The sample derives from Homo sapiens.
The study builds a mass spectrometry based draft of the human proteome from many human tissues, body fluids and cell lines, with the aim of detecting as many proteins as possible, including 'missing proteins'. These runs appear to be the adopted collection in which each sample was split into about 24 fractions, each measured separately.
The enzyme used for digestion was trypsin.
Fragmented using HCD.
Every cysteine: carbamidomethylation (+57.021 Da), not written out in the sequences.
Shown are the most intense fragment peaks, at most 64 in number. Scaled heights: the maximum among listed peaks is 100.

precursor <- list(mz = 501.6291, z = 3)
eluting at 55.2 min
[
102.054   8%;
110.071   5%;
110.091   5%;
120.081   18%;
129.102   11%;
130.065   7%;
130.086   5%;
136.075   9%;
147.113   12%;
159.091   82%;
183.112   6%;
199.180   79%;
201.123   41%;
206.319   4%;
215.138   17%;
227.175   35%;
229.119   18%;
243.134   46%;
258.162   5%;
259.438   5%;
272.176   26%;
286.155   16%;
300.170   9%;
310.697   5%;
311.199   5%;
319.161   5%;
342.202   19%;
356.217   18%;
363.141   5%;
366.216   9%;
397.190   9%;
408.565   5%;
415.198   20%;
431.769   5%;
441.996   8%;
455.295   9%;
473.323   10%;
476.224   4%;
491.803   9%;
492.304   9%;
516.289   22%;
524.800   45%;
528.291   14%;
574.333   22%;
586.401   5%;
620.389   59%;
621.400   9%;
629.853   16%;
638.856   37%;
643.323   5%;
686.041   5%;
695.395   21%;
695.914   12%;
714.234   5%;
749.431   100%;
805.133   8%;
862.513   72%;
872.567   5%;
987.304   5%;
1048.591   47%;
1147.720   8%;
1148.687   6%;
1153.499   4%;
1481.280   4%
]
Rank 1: LLEVWIEFGRIK
How sure: secure, 99%
Modifications: none
Elemental formula: C73H115N17O17
Error: -0.1 ppm
Share of listed intensity explained: 82%
Residues whose order the peaks leave open: G9-I11
Ions assigned: imm. E at 102.054, imm. F at 120.081, y1-H2O at 129.102, y1-NH3 at 130.086, y1 at 147.113, imm. W at 159.091, a2 at 199.180, EV-CO internal at 201.123, LE-CO internal at 215.138, b2 at 227.175, EV internal at 229.119, LE internal at 243.134, VW-CO internal at 258.162, WI-CO internal at 272.176, VW internal at 286.155, WI internal at 300.170, y5(2+) at 310.697, LEV internal at 342.202, b3 at 356.217, y6-H2O(2+) at 366.216, EVW internal at 415.198, y4 at 473.323, y8-NH3(2+) at 516.289, y8(2+) at 524.800, y9(2+) at 574.333, y5 at 620.389, y10-H2O(2+) at 629.853, y10(2+) at 638.856, y11(2+) at 695.395, y6 at 749.431, y7 at 862.513, y8 at 1048.591